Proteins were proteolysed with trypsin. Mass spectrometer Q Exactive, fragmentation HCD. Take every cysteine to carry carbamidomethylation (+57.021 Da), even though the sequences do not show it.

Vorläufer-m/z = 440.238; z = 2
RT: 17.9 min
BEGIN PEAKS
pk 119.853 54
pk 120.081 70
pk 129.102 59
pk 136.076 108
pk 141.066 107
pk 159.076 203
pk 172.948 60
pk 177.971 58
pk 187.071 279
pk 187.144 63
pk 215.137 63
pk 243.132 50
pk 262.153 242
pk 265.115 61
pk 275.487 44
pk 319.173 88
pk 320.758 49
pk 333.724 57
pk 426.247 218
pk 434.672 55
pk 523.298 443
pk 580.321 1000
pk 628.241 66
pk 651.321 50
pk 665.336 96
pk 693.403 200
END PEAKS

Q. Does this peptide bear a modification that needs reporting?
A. Negative.

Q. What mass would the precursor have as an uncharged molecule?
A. M = (m/z − 1.00728) × 2 = 878.461 Da.

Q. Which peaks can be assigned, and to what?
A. 159.076 (a2) | 187.071 (b2) | 215.137 (internal EI-CO) | 243.132 (internal EI) | 262.153 (y5++) | 426.247 (y4) | 523.298 (y5) | 580.321 (y6) | 693.403 (y7)

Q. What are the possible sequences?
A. GEIGPPGPR
How sure: near certain, 99%

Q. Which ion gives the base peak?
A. It is y6 at m/z 580.321: the last 6 residues (GPPGPR), charge 1+.

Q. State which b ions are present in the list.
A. b2.